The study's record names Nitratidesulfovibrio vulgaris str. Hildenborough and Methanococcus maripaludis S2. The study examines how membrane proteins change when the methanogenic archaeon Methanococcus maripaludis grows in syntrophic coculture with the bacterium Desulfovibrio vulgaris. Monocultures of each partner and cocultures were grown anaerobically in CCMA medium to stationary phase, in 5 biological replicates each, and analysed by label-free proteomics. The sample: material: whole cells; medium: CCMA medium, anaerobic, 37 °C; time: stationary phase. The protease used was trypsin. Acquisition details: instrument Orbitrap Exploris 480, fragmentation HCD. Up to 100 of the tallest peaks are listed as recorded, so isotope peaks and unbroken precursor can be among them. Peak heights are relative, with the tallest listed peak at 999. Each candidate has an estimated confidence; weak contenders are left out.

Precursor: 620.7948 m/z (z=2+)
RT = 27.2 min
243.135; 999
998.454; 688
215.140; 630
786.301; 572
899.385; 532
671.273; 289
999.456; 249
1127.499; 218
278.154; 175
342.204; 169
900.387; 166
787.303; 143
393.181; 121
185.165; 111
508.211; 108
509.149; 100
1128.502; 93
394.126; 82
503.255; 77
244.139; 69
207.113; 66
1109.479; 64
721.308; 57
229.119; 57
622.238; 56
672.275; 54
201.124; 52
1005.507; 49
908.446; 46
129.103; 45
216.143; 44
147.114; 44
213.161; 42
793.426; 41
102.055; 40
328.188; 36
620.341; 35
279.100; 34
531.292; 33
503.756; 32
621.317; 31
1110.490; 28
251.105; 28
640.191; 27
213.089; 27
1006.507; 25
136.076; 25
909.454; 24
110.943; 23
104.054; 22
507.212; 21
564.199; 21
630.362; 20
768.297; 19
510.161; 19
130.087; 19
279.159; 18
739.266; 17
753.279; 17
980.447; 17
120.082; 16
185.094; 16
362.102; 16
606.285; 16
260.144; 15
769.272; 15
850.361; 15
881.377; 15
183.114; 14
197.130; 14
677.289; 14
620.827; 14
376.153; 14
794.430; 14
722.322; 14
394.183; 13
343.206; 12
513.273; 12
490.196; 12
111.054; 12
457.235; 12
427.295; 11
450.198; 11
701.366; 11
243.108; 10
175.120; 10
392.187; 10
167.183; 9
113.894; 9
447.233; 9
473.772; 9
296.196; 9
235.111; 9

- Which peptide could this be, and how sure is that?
  #1 IEVIDYDDMK, probability 0.99

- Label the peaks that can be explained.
  b2 at 243.135, y8 at 998.454, a2 at 215.140, y6 at 786.301, y7 at 899.385, y5 at 671.273, y8 isotope at 999.456, y9 at 1127.499, y2 at 278.154, b3 at 342.204, y7 isotope at 900.387, y6 isotope at 787.303, y3 at 393.181, int VI-CO at 185.165, y4 at 508.211, y9 isotope at 1128.502, int DYD at 394.126, b2 isotope at 244.139, y9-H2O at 1109.479, int EV at 229.119, y5 isotope at 672.275, int EV-CO at 201.124, y1-H2O at 129.103, a2 isotope at 216.143, y1 at 147.114, int VI at 213.161, Imm-E at 102.055, int VID at 328.188, int DY at 279.100, y9-H2O isotope at 1110.490, int DY-CO at 251.105, Imm-Y at 136.076, Imm-M at 104.054, int IDYD at 507.212, y6-H2O at 768.297, y1-NH3 at 130.087, y2 isotope at 279.159, y8-H2O at 980.447, int DDM at 362.102, y2-H2O at 260.144, y6-NH3 at 769.272, y7-H2O at 881.377, y3-NH3 at 376.153, y3 isotope at 394.183, b3 isotope at 343.206, y4-H2O at 490.196, int EVID at 457.235, y7++ at 450.198
Looks chimeric with: SFPDYVEQVR, charge 2, m/z 620.31; its peaks: y1 at 175.120, b2 at 235.111, y4 at 531.292, y5 at 630.362, y6 at 793.426, y7 at 908.446, y8 at 1005.507